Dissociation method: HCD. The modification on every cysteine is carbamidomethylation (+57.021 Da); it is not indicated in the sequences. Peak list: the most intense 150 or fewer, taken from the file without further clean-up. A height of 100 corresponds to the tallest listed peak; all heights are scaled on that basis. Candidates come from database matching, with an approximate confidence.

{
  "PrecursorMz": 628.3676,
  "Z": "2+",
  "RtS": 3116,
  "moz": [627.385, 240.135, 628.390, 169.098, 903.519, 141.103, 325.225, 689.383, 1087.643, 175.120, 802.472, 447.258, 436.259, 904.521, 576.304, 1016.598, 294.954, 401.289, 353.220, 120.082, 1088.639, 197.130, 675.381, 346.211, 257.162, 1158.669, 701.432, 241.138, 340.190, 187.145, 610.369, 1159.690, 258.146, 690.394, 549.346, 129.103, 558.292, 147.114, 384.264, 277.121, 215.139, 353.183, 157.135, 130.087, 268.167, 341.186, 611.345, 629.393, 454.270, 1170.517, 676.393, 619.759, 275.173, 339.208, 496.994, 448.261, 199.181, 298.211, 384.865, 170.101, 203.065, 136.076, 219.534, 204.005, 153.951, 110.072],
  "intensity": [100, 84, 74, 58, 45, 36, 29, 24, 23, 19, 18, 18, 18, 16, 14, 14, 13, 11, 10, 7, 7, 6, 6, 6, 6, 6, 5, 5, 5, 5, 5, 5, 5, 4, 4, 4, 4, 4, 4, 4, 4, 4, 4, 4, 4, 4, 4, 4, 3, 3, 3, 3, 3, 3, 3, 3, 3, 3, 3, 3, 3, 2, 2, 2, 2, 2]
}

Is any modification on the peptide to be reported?
No.

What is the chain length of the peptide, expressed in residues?
It contains 12 residues.

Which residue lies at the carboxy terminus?
Lysine, symbol K.

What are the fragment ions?
147.114 is y1, 275.173 is y2, 346.211 is y3, 447.258 is y4, 576.304 is y5, 689.383 is y6, 802.472 is y7, 903.519 is y8, 1016.598 is y9, 1087.643 is y10, 1158.669 is y11, 169.098 is b2, 240.135 is b3, 353.220 is b4, 454.270 is b5, 129.103 is y1-H2O, 130.087 is y1-NH3, 257.162 is y2-H2O, 258.146 is y2-NH3, 558.292 is y5-H2O, 436.259 is b5-H2O, 549.346 is b6-H2O, 141.103 is a2, 325.225 is a4, 187.145 is int IT-CO, 197.130 is int IT-H2O, 215.139 is int IT, 170.101 is b2 M+1, 241.138 is b3 M+1, 448.261 is y4 M+1, 904.521 is y8 M+1, 1088.639 is y10 M+1

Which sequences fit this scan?
PAAITILETAQK (confidence 0.99)

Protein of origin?
E3 ubiquitin-protein ligase UBR5 (UBR5, O95071), residues 1127 to 1138.

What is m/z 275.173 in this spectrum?
Ion: y2. m/z: 275.173. Corresponds to the last 2 residues (QK), charge 1+.

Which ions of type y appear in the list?
y1, y2, y3, y4, y5, y6, y7, y8, y9, y10 and y11.